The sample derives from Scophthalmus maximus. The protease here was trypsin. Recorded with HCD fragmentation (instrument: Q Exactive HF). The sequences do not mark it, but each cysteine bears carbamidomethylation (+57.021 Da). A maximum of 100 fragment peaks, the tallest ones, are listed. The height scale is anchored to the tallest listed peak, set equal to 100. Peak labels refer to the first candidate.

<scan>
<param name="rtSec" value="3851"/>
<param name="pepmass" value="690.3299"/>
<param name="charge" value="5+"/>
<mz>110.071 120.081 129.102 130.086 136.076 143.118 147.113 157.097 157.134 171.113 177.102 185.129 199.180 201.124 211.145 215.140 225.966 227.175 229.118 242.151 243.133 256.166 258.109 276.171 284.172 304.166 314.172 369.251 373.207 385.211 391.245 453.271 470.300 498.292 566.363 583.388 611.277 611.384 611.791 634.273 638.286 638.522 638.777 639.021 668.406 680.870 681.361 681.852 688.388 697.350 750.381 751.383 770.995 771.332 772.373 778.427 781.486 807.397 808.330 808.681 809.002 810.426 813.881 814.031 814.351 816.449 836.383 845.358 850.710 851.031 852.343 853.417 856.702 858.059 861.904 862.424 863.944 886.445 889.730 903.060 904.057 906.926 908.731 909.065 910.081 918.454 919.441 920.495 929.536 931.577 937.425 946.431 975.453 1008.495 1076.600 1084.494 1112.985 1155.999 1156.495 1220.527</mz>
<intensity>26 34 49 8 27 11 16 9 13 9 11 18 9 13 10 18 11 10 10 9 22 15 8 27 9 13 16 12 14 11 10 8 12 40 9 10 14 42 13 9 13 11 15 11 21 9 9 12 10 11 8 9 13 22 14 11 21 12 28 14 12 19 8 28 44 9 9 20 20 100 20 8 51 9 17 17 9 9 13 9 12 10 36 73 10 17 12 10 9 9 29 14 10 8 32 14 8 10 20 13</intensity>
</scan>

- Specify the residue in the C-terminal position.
  The residue is lysine (K).

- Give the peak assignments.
  y1	147.113
y2	284.172
y6	836.383
y7	937.425
y8	1084.494
y9++	611.277
y12++	813.881
y13++	906.926
y14++	975.453
y17++	1155.999
y17+++	770.995
y18++	1220.527
y18+++	814.031
y19+++	856.702
y20+++	889.730
y21+++	908.731
y22+++	946.431
b2	243.133
b3	314.172
b5	498.292
b6	611.384
b8	781.486
y1-H2O	129.102
y1-NH3	130.086
a2	215.140
a5	470.300
a6	583.388
ALA internal	256.166
ALAL internal	369.251
EALA internal	385.211
H immonium	110.071
F immonium	120.081
Y immonium	136.076
y17+++ isotope	771.332
y21+++ isotope	909.065
y17++ isotope	1156.495

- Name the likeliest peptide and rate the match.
  LEALALLGVQESNCHWYLEHFTTYCQHK 99%

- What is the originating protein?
  Ras GTPase-activating-like protein IQGAP1 (F2P81_013838, A0A6A4SUJ0), residues 975 to 1002; number of other genes with the same peptide: 2.